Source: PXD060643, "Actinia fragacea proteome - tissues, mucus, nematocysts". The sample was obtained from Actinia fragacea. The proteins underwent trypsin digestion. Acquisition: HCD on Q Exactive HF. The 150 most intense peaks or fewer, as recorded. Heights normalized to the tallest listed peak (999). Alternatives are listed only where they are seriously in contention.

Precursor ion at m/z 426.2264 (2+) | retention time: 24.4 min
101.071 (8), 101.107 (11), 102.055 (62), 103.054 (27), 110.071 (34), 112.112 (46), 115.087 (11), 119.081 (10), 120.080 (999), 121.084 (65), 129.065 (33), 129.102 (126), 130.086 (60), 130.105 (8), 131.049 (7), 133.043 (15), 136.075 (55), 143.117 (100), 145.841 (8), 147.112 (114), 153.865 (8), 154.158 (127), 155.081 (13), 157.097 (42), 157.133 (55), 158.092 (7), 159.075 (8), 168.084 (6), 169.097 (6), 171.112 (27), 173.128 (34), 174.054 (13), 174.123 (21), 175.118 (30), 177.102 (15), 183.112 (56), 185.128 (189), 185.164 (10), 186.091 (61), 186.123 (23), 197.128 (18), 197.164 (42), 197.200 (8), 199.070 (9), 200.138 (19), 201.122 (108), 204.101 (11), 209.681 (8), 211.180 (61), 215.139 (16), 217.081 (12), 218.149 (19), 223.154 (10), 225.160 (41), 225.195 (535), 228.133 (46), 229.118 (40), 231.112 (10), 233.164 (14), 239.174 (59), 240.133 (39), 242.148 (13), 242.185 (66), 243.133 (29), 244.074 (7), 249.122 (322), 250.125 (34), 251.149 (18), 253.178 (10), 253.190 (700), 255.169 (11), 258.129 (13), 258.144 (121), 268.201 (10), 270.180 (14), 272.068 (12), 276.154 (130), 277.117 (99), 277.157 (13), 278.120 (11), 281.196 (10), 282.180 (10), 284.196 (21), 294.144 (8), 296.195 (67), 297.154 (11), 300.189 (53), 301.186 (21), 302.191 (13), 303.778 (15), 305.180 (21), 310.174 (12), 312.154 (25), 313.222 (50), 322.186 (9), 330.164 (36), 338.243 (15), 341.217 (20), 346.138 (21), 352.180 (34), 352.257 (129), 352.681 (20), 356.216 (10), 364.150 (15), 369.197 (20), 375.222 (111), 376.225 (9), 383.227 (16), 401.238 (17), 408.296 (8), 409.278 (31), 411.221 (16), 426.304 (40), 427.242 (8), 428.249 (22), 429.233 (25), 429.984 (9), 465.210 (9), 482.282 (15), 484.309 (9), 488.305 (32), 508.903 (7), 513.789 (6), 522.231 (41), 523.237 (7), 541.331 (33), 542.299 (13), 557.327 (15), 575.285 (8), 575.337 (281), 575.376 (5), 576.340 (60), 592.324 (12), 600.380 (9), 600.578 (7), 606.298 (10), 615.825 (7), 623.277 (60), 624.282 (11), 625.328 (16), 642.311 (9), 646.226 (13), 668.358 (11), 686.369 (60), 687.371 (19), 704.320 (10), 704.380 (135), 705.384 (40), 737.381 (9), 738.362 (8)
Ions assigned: 147.11 [y1+ +K] | 276.15 [y2+ +E] | 375.22 [y3+ +V] | 488.31 [y4+ +L] | 575.34 [y5+ +S] | 704.38 [y6+ +E] | 277.12 [b2+ +FE] | 364.15 [b3+ +S] | 129.10 [y1-H2O+] | 130.09 [y1-NH3+] | 258.14 [y2-H2O+] | 557.33 [y5-H2O+] | 686.37 [y6-H2O+] | 346.14 [b3-H2O+] | 249.12 [a2+] | 282.18 [internal SLV-H2O] | 300.19 [internal SLV] | 312.15 [internal ESL-H2O] | 330.16 [internal ESL] | 429.23 [internal ESLV] | 101.11 [imm. K] | 102.06 [imm. E] | 120.08 [imm. F] | 121.08 [imm. F isotope] | 130.11 [y1-H2O+ isotope] | 250.13 [a2+ isotope] | 277.16 [y2+ isotope] | 278.12 [b2+ isotope] | 376.23 [y3+ isotope] | 576.34 [y5+ isotope] | 687.37 [y6-H2O+ isotope] | 705.38 [y6+ isotope]
Sequence: FESLVEK
How sure: firm
Modified residues: none | Formula: C39H62N8O13 | Calculated monoisotopic mass: 850.4436 Da | Precursor error: -6.3 ppm | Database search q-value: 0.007 | Protein: Endophilin-B1-like isoform X1 (LOC116304926, A0A6P8IU63) | Position in protein: 54-60